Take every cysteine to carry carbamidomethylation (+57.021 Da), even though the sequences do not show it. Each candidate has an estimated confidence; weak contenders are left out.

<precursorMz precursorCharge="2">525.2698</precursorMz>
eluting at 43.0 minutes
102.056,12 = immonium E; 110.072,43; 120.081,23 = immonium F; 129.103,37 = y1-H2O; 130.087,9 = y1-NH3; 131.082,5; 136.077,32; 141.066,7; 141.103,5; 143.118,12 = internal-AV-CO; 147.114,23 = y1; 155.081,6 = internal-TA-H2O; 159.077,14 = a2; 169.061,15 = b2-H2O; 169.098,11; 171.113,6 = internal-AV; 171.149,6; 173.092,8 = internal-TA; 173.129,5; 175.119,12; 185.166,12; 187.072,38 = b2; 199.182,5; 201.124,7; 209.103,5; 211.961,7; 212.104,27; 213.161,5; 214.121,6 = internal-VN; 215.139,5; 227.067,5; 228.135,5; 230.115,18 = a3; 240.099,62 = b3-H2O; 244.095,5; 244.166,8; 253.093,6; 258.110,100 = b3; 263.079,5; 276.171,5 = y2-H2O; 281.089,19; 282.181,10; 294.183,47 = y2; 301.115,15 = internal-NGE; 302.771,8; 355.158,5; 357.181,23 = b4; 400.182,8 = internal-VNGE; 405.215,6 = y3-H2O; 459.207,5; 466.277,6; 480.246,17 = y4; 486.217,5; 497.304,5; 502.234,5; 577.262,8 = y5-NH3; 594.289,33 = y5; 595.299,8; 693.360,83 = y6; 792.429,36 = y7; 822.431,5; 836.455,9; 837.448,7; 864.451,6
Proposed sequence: (fo)-GTAVVNGEFK (0.85)
PTMs: formylation on the N-terminus
Molecular formula: C46H72N12O16
Theoretical neutral mass: 1048.5189 Da
Mass error: +5.8 ppm
Explained intensity: 67%
Bonds covered: 7 of 9
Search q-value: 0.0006
Precursor neutral mass: 1048.525 Da
Residues the ladder does not order: G1-T2, G7-E8

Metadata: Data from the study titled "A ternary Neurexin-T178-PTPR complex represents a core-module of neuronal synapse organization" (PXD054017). Organisms in this study: Mus musculus and Rattus norvegicus. The sample was digested using trypsin. Which fragmentation method? HCD.